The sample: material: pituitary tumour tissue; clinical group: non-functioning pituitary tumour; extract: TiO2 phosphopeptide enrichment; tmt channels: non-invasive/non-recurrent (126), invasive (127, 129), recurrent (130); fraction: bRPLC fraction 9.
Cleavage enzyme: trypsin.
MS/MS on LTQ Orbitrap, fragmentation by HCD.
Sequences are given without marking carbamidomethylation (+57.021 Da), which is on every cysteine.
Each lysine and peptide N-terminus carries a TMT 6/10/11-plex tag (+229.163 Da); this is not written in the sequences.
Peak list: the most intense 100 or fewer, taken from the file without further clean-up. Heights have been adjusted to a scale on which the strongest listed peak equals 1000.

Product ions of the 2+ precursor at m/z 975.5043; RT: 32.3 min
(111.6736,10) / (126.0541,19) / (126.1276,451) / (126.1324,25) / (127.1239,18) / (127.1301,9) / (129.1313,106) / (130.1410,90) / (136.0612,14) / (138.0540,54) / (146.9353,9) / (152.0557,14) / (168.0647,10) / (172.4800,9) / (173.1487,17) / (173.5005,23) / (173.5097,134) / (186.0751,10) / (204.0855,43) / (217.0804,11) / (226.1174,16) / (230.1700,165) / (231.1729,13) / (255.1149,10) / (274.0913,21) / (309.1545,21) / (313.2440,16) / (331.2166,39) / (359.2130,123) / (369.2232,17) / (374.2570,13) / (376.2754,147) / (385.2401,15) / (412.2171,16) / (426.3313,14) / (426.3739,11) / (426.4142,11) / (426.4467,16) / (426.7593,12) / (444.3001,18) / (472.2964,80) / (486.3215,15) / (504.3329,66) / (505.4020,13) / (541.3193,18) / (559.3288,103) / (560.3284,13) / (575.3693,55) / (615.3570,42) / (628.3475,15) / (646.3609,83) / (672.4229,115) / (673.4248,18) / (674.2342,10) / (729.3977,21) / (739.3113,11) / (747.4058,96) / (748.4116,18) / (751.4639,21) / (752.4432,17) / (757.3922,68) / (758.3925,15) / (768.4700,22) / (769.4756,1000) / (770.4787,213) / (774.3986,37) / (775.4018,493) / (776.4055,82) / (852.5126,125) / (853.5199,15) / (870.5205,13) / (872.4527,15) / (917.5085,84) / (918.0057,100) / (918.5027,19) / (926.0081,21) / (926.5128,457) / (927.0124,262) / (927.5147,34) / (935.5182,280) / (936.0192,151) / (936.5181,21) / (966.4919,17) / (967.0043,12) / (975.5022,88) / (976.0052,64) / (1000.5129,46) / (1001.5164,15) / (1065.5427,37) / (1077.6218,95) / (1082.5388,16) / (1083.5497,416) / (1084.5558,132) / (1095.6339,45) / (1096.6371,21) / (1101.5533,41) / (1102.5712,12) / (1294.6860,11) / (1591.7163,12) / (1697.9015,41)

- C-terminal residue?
  Lysine, symbol K.

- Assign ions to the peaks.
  {"126.1276": "reporter ion", "126.1324": "reporter ion", "127.1239": "reporter ion", "127.1301": "reporter ion", "129.1313": "reporter ion", "130.1410": "reporter ion", "217.0804": "int SE", "226.1174": "int PQ", "230.1700": "cleaved tag", "231.1729": "cleaved tag M+1", "331.2166": "a1", "359.2130": "b1", "376.2754": "y1", "426.7593": "y6-H3PO4^2", "444.3001": "a2", "472.2964": "b2", "486.3215": "y2-H2O", "504.3329": "y2", "541.3193": "b3-H2O", "559.3288": "b3", "560.3284": "b3 M+1", "575.3693": "y3", "628.3475": "b4-H2O", "646.3609": "b4", "672.4229": "y4", "673.4248": "y4 M+1", "747.4058": "y12-H3PO4^2", "752.4432": "y5-NH3", "757.3922": "b5-H2O", "758.3925": "b5-H2O M+1", "769.4756": "y5", "770.4787": "y5 M+1", "775.4018": "b5", "776.4055": "b5 M+1", "852.5126": "y6-H3PO4", "853.5199": "y6-H3PO4 M+1", "872.4527": "b6", "926.5128": "prec-H3PO4^2", "927.0124": "prec-H3PO4^2 M+1", "927.5147": "prec-H3PO4^2 M+2", "966.4919": "prec-H2O^2", "975.5022": "prec^2", "976.0052": "prec^2 M+1", "1000.5129": "b7", "1001.5164": "b7 M+1", "1077.6218": "y8-H3PO4", "1083.5497": "b8-H3PO4", "1084.5558": "b8-H3PO4 M+1"}

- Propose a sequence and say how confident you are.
  ELSSEPQT(+79.97)PPAQK (near certain, 99%)